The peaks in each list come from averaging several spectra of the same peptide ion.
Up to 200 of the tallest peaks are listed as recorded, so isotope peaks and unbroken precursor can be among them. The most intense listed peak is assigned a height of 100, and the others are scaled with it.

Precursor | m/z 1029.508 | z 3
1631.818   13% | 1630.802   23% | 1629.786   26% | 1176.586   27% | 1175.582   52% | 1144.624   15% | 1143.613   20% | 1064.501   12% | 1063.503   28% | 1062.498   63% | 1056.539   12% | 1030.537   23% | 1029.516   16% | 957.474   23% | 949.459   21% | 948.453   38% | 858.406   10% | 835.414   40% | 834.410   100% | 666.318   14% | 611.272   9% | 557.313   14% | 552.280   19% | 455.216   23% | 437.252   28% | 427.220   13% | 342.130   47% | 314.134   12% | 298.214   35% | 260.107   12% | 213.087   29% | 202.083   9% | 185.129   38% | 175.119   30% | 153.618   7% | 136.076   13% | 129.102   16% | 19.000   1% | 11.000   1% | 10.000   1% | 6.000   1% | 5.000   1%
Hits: {"IAIM(ox)QN(deam)GEVVQVGTPDEILNNPANDYVR": "65%", "IAIMQN(deam)GEVVQVGTP(ox)DEILNNPANDYVR": "20%"}
The site of the modification is ambiguous.
Protein: Glycine betaine/proline betaine transport system ATP-binding protein ProV (proV, P14175)
Residues: 235-262
Fragment matches under the best match:
834.410 → y7
1062.498 → y9
1175.582 → y10
342.130 → int. PDE
835.414 → y7 isotope
948.453 → y8
185.129 → b2
298.214 → b3
175.119 → y1
213.087 → int. PD
1063.503 → y9 isotope
437.252 → y3
1176.586 → y10 isotope
1629.786 → y14
455.216 → int. PDEI
1630.802 → y14 isotope
949.459 → y8 isotope
552.280 → y4
1029.516 → prec^3
666.318 → y5
136.076 → Y immonium
1631.818 → y14 2nd isotope
1064.501 → y9 2nd isotope
314.134 → int. TPD

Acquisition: Sampled organism(s): Escherichia coli. Dissociation method: HCD.